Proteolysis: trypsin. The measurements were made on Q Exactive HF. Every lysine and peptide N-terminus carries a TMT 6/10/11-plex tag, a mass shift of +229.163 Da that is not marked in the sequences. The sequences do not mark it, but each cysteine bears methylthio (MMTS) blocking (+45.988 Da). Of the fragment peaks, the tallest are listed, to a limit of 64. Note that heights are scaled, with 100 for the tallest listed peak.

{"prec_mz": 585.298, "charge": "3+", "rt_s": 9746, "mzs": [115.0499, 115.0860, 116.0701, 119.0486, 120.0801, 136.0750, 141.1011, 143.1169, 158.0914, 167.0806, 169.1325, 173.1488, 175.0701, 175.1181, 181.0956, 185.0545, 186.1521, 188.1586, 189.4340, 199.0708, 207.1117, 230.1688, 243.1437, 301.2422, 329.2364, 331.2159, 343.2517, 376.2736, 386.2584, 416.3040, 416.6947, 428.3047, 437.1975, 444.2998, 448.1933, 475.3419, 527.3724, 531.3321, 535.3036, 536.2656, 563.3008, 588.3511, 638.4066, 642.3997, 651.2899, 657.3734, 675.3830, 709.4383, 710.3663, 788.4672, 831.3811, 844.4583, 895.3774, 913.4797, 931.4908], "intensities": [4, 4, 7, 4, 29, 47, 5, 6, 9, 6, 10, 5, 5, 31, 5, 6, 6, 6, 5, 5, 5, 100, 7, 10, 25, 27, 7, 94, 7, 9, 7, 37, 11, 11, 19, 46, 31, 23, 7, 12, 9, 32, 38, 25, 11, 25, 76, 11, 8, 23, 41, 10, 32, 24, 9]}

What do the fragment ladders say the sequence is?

Precursor (3+) at m/z 585.298: neutral mass 1752.872 Da.

For the y series, read from the C-terminus and start from water plus a proton (19.018):
y1 175.1181: +156.1003 = R
y3 437.1975: +262.0794 = a gap (could be C(+45.99) + L/I, or D + F, or D + M(+15.99), or M + M, in either order)
y4 536.2656: +99.0681 = V
y5 651.2899: +115.0243 = D
y7 895.3774: +244.0875 = a gap (could be D + E, or M(+15.99) + P, in either order)
From the final y ion to the full peptide (MH+): 858.50 = an open gap

b ladder (N-terminus first), start = proton (1.007):
b1 331.2159: +330.2086 = T with the terminal +229.16
b2 444.2998: +113.0839 = L/I
b3 531.3321: +87.0323 = S
b4 588.3511: +57.0190 = G
b5 675.3830: +87.0319 = S
b6 788.4672: +113.0842 = L/I

Between the cleavages of b 788.4672 and y 895.3774, by the precursor mass: 71.04 = A

Putting the steps together: TLSGSLA[gap 244.0875]DV[gap 262.0794]R. This is not a full sequence. L stands for leucine or isoleucine, which have the same mass.

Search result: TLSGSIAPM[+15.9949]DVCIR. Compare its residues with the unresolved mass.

The gap of 244.0875 is PM[+15.9949], calculated 244.088.
The gap of 262.0794 is C[+45.9877]I, calculated 262.081.
Its calculated mass is 1752.878 Da, and the precursor gives 1752.872.

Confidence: very high, 99%
Matched peaks: 230.1688 (cleaved tag), 675.3830 (b5), 831.3811 (y7-CH4SO), 895.3774 (y7), 588.3511 (b4), 175.1181 (y1), 331.2159 (b1), 657.3734 (b5-H2O), 788.4672 (b6), 531.3321 (b3), 448.1933 (y7++), 536.2656 (y4), 437.1975 (y3), 651.2899 (y5), 444.2998 (b2), 416.3040 (a2), 158.0914 (y1-NH3)